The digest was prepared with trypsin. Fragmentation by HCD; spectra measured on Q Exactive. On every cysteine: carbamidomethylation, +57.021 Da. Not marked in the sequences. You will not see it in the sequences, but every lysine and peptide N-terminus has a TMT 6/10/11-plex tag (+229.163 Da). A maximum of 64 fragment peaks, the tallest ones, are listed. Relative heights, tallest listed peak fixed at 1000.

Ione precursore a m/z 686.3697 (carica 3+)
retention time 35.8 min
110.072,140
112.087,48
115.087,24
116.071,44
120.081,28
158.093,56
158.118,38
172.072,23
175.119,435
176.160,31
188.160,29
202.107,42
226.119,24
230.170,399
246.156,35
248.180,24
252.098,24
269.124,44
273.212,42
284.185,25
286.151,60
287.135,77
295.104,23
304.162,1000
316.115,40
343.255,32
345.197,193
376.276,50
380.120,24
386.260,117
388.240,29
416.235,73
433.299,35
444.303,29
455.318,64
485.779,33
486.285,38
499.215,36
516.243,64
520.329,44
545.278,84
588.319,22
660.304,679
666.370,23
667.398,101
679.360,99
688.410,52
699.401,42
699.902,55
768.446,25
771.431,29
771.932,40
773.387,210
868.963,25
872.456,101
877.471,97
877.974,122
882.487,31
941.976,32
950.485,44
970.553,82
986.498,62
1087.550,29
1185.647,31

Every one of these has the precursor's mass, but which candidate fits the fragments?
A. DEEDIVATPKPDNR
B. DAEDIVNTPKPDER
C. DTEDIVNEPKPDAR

Answer: B (DAEDIVNTPKPDER).

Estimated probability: 0.99
Explained peaks: imm. R-NH3 112.09; y1-NH3 158.09; y1 175.12; whole tag 230.17; y2-H2O 286.15; y2-NH3 287.14; y2 304.16; internal AED 316.12; b1 345.20; a2 388.24; b2 416.24; internal PK 455.32; y6^2 485.78; y6^2 isotope 486.29; y4-NH3 499.22; y4 516.24; b3 545.28; b4 660.30; internal PKPD 667.40; y10^2 699.40; y10^2 isotope 699.90; b10^2 771.43; b10^2 isotope 771.93; b5 773.39; b12-NH3^2 868.96; b6 872.46; b12^2 877.47; b12^2 isotope 877.97; y6 970.55; b7 986.50; b8 1087.55; y8 1185.65